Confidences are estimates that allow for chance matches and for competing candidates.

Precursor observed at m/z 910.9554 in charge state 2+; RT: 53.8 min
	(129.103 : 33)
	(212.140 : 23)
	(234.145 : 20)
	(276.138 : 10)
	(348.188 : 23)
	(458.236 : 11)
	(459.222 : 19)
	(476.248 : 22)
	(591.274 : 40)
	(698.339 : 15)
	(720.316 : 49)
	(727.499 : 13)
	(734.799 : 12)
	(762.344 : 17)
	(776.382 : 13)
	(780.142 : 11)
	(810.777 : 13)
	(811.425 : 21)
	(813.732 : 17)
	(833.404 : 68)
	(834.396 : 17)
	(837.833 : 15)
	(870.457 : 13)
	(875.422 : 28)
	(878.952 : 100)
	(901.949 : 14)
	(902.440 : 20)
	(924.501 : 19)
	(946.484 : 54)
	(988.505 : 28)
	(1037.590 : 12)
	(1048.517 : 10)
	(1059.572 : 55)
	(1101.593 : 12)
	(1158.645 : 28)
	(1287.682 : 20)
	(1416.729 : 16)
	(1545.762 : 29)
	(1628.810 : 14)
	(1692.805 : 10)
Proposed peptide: KM[Oxidation]EEEVLLLEDQNSK
Confidence in the match: very strong, 99%
Lower-ranked matches: none
PTMs: oxidation on M2; Elemental formula: C76H129N19O30S; Theoretical neutral mass: 1819.8873 Da; Share of listed intensity explained: 86%; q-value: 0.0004; Source protein: Myosin-10 (Myh10, Q61879); Measured neutral mass: 1819.896 Da; Order not shown by the fragments: S14-K15
Fragment matches: {"129.103": "y1-H2O", "212.140": "b2-CH4SO", "234.145": "y2", "276.138": "b2", "348.188": "y3", "458.236": "y4-H2O", "459.222": "y4-NH3", "476.248": "y4", "591.274": "y5", "698.339": "b6-CH4SO", "720.316": "y6", "762.344": "b6", "811.425": "b7-CH4SO", "833.404": "y7", "875.422": "b7", "878.952": "p-CH4SO^2", "901.949": "p-H2O^2", "902.440": "p-NH3^2", "924.501": "b8-CH4SO", "946.484": "y8", "988.505": "b8", "1037.590": "b9-CH4SO", "1059.572": "y9", "1101.593": "b9", "1158.645": "y10", "1287.682": "y11", "1416.729": "y12", "1545.762": "y13", "1628.810": "y14-CH4SO", "1692.805": "y14"}

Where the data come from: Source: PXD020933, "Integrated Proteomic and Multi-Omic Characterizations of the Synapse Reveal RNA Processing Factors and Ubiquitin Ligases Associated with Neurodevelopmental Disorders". The study's record names Homo sapiens and Mus musculus. The study maps the composition of the excitatory synapse by proteomics of postsynaptic density (PSD) preparations from human iPSC-derived induced neurons and third-trimester fetal human cortex. It also maps the interactors of the neurodevelopmental disorder proteins CUL3 and DDX3X by immunoprecipitation from adult mouse cortex, with IgG as control. Experimental condition: material: cortex; genotype: wild type; treatment: immunoprecipitation with anti-CUL3; time: adult; extract: immunoprecipitate. The proteins underwent trypsin digestion. The measurements used Q Exactive as the mass spectrometer and HCD for fragmentation.